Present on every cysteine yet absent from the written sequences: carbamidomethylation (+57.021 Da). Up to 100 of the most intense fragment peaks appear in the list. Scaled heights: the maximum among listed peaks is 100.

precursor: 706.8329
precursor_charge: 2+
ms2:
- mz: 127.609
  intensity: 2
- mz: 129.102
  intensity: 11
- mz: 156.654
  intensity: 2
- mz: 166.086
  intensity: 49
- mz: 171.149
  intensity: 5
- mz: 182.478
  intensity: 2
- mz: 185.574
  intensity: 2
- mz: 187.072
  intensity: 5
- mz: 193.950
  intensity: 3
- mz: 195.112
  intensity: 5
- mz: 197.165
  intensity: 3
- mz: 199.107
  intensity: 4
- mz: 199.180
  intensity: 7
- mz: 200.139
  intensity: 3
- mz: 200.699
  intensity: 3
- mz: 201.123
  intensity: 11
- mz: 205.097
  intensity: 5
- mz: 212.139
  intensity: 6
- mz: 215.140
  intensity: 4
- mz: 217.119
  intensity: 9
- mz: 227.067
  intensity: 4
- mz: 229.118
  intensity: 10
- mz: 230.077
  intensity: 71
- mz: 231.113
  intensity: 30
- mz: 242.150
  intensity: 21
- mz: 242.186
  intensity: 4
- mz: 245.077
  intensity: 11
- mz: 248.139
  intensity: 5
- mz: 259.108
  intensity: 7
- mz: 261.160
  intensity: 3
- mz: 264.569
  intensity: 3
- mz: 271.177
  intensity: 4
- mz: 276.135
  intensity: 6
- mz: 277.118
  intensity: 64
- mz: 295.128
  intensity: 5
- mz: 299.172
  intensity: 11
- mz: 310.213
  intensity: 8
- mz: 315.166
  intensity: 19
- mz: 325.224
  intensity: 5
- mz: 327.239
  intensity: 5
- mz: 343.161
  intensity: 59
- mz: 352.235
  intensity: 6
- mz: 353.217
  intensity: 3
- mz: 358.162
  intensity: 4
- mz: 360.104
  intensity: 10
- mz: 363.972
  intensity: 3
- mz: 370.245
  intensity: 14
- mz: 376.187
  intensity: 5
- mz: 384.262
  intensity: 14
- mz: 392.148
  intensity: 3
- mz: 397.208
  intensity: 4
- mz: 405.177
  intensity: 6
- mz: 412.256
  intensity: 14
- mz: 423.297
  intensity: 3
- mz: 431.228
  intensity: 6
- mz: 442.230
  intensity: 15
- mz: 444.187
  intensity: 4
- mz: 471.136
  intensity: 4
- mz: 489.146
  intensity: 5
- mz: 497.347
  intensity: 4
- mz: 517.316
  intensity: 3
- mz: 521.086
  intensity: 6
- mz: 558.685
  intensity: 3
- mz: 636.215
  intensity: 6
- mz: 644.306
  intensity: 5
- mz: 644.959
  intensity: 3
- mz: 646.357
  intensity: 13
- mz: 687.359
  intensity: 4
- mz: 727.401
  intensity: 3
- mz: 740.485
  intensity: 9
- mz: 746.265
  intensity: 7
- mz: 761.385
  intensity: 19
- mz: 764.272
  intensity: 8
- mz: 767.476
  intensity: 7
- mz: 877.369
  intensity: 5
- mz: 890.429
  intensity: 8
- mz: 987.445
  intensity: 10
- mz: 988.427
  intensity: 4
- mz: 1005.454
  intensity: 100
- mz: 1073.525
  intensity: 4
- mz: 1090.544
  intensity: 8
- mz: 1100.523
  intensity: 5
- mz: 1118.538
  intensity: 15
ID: KIQFEDEDIEF, near certain
Elemental formula: C64H93N13O23 | Precursor error: +0.4 ppm | Explained intensity: 43% | Cleavages seen: 9 of 10 | From protein: Protein unc-112 (unc-112, Q18685) | Organism: Caenorhabditis elegans | Measured neutral mass: 1411.651 Da | Order taken from the database: K1-I2
Interpreted peaks:
1005.454 b8
277.118 y2-H2O
166.086 y1
761.385 b6
315.166 b5-NH3++
1118.538 b9
370.245 b3
646.357 b5
987.445 b8-H2O
360.104 internal DED
890.429 b7
1090.544 a9
352.235 b3-H2O
405.177 internal QFE
1100.523 b9-H2O
295.128 y2
489.146 internal EDED
358.162 internal EDI
242.186 b2
988.427 b8-NH3
517.316 b4
353.217 b3-NH3
392.148 internal FED

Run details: Organism of origin: Caenorhabditis elegans. The sample: strain: syp-4::ha(ie29); gfp::cosa-1(meIs8); genotype: HA-tagged SYP-4, GFP-tagged COSA-1; material: meiotic nuclei from germline; time: young adult (48 hours after L1); medium: peptone-enriched nematode growth medium with E. coli OP50; treatment: bait: anti-HA antibody (SYP-4::HA); extract: anti-HA immunoprecipitation, in-gel digestion. Proteins were subjected to digestion with chymotrypsin.